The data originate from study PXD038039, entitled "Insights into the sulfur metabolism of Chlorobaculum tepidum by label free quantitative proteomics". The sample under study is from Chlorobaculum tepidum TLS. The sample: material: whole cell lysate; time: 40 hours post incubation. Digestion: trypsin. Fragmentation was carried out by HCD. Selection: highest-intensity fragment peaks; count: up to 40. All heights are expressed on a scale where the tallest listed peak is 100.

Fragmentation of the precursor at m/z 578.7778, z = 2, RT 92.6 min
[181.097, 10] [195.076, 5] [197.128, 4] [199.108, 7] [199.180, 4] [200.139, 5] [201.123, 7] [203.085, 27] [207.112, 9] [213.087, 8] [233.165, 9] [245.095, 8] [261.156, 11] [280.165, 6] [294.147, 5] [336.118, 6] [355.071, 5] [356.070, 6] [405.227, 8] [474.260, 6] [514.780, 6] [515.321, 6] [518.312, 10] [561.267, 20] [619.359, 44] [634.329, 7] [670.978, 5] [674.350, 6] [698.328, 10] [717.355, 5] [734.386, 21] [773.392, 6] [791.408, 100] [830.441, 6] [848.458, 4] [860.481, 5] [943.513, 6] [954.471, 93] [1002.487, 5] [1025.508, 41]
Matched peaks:
405.23 y3 +MVR
518.31 y4 +I
619.36 y5 +T
734.39 y6 +D
791.41 y7 +G
954.47 y8 +Y
1025.51 y9 +A
203.09 b2 +MA
717.36 y6-NH3
773.39 y7-H2O
336.12 YGD internal
Peptide matches:
1. MAYGDTIMVR [99%]
PTMs: none
Monoisotopic mass: 1155.5417 Da
Precursor error: -0.5 ppm
Intensity explained: 64%
Bonds covered: 7 of 9
From protein: DUF4438 domain-containing protein (CT1979, Q8KB19)
Location: 140-149
Species: Chlorobaculum tepidum
Residues the ladder does not order: M8-R10